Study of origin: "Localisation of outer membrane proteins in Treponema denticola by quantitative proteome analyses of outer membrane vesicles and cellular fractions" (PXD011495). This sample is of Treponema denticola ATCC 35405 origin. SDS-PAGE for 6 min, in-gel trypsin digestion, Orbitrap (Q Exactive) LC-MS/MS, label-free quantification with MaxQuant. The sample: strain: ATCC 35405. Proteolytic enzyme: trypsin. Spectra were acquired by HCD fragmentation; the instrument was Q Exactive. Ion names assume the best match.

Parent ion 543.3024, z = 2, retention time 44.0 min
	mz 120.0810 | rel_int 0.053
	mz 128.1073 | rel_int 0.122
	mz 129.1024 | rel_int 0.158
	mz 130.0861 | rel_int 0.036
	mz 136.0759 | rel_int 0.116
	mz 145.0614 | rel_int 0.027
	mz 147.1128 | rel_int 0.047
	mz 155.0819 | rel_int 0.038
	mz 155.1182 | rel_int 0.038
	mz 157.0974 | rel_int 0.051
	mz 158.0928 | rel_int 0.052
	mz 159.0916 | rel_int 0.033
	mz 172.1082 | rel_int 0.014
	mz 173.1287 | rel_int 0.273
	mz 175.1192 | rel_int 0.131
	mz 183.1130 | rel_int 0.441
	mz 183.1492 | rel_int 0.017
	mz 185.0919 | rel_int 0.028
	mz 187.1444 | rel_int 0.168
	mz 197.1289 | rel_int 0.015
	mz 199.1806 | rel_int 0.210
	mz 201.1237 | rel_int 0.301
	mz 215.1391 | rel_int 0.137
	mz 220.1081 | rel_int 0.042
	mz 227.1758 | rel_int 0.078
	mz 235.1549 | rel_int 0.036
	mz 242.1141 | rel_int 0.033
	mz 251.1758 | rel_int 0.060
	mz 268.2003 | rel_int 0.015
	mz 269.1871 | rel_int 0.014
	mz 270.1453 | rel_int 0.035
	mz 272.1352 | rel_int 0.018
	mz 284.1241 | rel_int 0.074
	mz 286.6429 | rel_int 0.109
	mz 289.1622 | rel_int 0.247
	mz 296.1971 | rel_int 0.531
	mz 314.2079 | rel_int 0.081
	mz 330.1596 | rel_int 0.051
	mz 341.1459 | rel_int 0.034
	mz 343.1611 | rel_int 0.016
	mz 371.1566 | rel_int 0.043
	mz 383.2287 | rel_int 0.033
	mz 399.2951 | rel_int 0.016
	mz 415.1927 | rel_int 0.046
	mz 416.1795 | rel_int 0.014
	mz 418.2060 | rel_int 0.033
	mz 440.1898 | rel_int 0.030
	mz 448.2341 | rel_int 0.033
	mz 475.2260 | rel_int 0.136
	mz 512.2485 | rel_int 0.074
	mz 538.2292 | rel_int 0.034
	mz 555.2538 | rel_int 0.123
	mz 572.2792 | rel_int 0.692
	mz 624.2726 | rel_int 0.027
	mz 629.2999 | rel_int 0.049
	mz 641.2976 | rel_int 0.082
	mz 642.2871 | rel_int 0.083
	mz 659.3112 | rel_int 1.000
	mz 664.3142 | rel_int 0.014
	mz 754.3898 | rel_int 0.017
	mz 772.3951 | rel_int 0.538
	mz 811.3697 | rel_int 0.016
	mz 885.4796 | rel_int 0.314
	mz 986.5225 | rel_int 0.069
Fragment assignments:
- 155.0819: internal-PG
- 157.0974: internal-SP-CO
- 158.0928: y1-NH3
- 173.1287: a2
- 175.1192: y1
- 183.1130: b2-H2O
- 185.0919: internal-SP
- 187.1444: internal-TL-CO
- 197.1289: internal-TL-H2O
- 199.1806: internal-LI-CO
- 201.1237: b2
- 215.1391: internal-TL
- 227.1758: internal-LI
- 242.1141: internal-SPG
- 272.1352: y3-NH3
- 284.1241: internal-PGE
- 286.6429: y6++
- 289.1622: y3
- 296.1971: b3-H2O
- 314.2079: b3
- 330.1596: y7++
- 341.1459: internal-PGEG
- 371.1566: internal-SPGE
- 418.2060: y4
- 475.2260: y5
- 555.2538: y6-NH3
- 572.2792: y6
- 641.2976: y7-H2O
- 642.2871: y7-NH3
- 659.3112: y7
- 754.3898: y8-H2O
- 772.3951: y8
- 885.4796: y9
- 986.5225: y10
What it could be:
1) VTLISPGEGGR | 99%
Modifications: none; Molecular formula: C46H80N14O16; Mass error: +2.4 ppm; Bonds covered: 9 of 10; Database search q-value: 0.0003; Order not fixed by the main ion series: none